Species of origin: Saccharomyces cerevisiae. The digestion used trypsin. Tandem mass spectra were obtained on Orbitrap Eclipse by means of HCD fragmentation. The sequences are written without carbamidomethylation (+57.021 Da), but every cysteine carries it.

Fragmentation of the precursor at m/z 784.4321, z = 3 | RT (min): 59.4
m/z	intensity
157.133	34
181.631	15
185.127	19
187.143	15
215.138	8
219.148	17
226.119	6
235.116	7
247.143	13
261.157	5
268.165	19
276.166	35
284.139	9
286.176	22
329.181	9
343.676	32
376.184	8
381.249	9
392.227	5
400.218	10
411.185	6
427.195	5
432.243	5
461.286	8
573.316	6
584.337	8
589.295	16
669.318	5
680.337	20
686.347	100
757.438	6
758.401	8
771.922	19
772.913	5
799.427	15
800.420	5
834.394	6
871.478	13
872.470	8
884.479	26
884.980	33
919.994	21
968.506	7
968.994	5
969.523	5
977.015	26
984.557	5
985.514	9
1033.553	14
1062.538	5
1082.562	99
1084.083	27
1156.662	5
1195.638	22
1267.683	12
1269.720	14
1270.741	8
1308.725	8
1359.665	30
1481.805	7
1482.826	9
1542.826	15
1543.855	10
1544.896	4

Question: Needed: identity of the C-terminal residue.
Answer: That is arginine (R).

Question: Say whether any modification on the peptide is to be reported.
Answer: No, none to report.

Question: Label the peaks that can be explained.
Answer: y2 +TR (276.166) | y5 +PTD (589.295) | y6 +P (686.347) | y6++ (343.676) | y7 +L (799.427) | y7++ (400.218) | y8 +W (985.514) | y9 +P (1082.562) | y10 +L (1195.638) | y11 +L (1308.725) | y13 +PH (1542.826) | y13++ (771.922) | y15++ +PQ (884.479) | y16++ +A (919.994) | y17++ +N (977.015) | y18++ +L (1033.553) | y19++ +T (1084.083) | b2 +AI (185.127) | b3 +T (286.176) | b6 +LNA (584.337) | b12 (1269.720) | y6-NH3 (669.318) | y17-NH3++ (968.506) | b3-H2O (268.165) | b4-H2O (381.249) | a2 (157.133) | internal IT-CO (187.143) | internal IT (215.138) | internal PQ (226.119) | internal PH (235.116) | internal PW (284.139) | internal TLN (329.181) | internal PPTD (411.185) | internal PHLL (461.286) | internal PQPHL (573.316) | y15++ 13C (884.980)

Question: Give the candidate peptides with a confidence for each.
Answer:
* AITLNAPQPHLLPWLPPTDTR 99%

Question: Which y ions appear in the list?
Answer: y2, y5, y6, y7, y8, y9, y10, y11, y13, y15, y16, y17, y18 and y19.